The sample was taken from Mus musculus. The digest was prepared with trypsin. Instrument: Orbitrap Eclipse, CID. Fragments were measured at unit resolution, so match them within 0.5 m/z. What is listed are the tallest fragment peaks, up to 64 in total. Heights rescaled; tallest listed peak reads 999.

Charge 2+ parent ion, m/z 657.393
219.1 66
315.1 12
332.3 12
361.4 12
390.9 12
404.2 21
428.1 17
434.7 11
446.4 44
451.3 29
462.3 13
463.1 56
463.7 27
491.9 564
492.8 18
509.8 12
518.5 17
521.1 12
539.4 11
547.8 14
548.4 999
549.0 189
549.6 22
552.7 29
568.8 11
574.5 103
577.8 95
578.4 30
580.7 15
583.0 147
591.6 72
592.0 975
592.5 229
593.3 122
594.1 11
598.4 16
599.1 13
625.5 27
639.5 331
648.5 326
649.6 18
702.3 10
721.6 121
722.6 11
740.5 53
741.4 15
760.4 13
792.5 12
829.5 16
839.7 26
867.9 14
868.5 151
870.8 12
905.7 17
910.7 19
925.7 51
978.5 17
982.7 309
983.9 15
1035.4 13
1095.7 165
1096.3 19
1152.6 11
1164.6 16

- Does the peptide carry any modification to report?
  Yes, a TMTpro tag on the N-terminus.

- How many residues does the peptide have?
  Its length is 10 residues.

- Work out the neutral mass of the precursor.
  1312.771 Da, where the mass equals 2 times (m/z − 1.00728).

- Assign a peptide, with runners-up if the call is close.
  1. (+304.21)-VAVFFGGLSI, probability 0.99

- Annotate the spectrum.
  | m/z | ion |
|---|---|
| 648.5 | p-H2O²⁺ |
| 982.7 | b7 |
| 1095.7 | b8 |
| 868.5 | b5 |
| 721.6 | b4 |
| 574.5 | b3 |
| 219.1 | y2 |
| 740.5 | y7 |
| 925.7 | b6 |
| 446.4 | y5 |
| 839.7 | y8 |
| 404.2 | b1 |
| 741.4 | y7 M+1 |

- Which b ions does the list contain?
  b1, b3, b4, b5, b6, b7 and b8.

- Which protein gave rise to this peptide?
  Spliceosome RNA helicase Ddx39b (Ddx39b, Q9Z1N5), residues 145 to 154.